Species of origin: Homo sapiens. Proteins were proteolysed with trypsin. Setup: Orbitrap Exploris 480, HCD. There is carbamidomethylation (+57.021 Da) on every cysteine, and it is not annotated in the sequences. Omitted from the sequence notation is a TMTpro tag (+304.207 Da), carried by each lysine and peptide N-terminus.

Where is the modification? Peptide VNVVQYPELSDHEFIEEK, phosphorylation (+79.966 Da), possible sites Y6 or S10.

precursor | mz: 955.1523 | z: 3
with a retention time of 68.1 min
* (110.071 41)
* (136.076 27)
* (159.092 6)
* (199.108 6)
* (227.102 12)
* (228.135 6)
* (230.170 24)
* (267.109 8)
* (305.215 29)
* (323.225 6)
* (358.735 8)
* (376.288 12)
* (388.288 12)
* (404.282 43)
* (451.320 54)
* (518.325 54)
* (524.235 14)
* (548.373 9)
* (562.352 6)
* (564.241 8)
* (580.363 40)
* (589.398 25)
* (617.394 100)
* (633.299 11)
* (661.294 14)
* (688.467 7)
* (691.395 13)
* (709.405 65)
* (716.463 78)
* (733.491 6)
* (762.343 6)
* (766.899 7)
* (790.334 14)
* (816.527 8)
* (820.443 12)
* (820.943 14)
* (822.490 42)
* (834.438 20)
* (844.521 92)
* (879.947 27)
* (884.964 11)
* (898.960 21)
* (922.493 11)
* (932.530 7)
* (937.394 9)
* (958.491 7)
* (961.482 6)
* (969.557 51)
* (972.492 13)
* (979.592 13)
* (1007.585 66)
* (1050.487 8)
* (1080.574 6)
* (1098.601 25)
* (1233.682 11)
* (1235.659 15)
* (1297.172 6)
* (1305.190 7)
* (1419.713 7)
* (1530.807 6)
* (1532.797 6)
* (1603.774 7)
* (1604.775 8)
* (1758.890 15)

Evidence: b6 at 1007.585 and b8 at 1233.682. Fits S10. Does not fit Y6. Site: S10. Peptide: VNVVQYPELS(ph)DHEFIEEK.

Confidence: 99%
Labelled peaks:
H immonium	110.071
Y immonium	136.076
internal PE-CO	199.108
internal PE	227.102
internal VQ	228.135
internal HE	267.109
whole tag	305.215
a1	376.288
b1	404.282
y1	451.320
b2	518.325
y2-H2O	562.352
y2	580.363
a3	589.398
b3	617.394
a4	688.467
y3-H2O	691.395
y3	709.405
b4	716.463
y10-H3PO4^2	766.899
a5	816.527
y4	822.490
b12-H3PO4^2	834.438
b5	844.521
y12-H3PO4^2	879.947
b13-H3PO4^2	898.960
precursor-H3PO4^3	922.493
y13-H3PO4^2	961.482
y5	969.557
b14-H3PO4^2	972.492
a6	979.592
b6	1007.585
y6	1098.601
b8	1233.682
y7	1235.659
y9-H3PO4	1419.713
b11-H3PO4	1530.807
y10-H3PO4	1532.797
y12-H3PO4	1758.890